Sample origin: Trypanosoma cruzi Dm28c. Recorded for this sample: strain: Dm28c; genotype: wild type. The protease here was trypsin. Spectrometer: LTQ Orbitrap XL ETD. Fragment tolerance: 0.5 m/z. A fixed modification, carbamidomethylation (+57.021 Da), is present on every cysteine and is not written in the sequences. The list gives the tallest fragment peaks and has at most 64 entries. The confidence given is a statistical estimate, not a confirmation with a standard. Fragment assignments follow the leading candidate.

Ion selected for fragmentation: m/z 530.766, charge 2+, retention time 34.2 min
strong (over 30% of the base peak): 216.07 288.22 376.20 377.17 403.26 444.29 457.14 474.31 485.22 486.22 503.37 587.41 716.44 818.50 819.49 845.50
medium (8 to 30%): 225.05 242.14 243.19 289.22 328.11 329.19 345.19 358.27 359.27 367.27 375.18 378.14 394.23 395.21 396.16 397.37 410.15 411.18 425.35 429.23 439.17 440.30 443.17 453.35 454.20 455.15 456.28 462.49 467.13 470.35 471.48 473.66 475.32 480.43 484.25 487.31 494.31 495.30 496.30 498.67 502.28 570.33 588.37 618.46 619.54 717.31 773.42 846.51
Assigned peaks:
216.07  b2
288.22  y2
328.11  b3-NH3
345.19  b3
403.26  y3
474.31  y4
475.32  y4 isotope
480.43  y8 2+
570.33  b5-NH3 or y5-NH3
587.41  y5
588.37  y5 isotope
716.44  y6
717.31  y6 isotope
773.42  b7
845.50  y7
846.51  y7 isotope
Match: TNEELADLR
Estimated confidence: confident
Modified residues: none | Elemental formula: C43H73N13O18 | Theoretical neutral mass: 1059.5197 Da | Explained intensity: 36% | Backbone bonds with an ion: 7 of 8 | Residues whose order the peaks leave open: L8-R9